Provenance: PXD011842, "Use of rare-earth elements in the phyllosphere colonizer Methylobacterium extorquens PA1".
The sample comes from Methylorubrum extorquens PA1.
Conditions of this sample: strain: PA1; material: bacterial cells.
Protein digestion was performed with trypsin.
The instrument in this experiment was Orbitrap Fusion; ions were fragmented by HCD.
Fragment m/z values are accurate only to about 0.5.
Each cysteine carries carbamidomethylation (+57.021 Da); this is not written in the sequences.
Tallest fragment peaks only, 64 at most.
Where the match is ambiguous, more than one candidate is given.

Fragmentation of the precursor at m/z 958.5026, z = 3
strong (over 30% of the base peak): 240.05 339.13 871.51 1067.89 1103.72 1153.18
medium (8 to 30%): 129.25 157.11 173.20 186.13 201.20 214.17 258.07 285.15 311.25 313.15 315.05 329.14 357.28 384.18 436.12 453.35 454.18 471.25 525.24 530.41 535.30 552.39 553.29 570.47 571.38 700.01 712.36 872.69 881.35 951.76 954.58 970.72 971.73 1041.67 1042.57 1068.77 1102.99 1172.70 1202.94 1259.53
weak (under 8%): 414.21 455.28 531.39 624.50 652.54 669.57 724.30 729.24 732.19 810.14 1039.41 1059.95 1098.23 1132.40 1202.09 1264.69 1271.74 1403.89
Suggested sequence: GVTVNVVAPGYIATEMVMAVPEDIRNK
Certainty: 0.99
Next best: none found
Mass error: +1.1 ppm
Explained intensity: 52%
Bonds covered: 13 of 26
Stretches of unproven order: G1-V2, P9-M16, P21-D23, I24-K27
Ion assignments:
| m/z | ion |
|---|---|
| 1067.89 | y19 2+ |
| 871.51 | y7 |
| 240.05 | b3-H2O |
| 339.13 | b4-H2O |
| 1259.53 | y23 2+ |
| 553.29 | b6-NH3 |
| 258.07 | b3 |
| 530.41 | y4 |
| 453.35 | b5-H2O |
| 872.69 | y7 iso1 |
| 712.36 | y19 3+ |
| 570.47 | b6 |
| 552.39 | b6-H2O |
| 1041.67 | y9 |
| 970.72 | y8 |
| 1172.70 | y10 |
| 157.11 | b2 |
| 1102.99 | y20 2+ |
| 971.73 | y8 iso1 |
| 129.25 | a2 or y1-H2O |
| 471.25 | b5 |
| 357.28 | b4 |
| 669.57 | b7 |
| 652.54 | b7-NH3 |
| 1271.74 | y11 |
| 1202.09 | y22 2+ |
| 531.39 | y4 iso1 |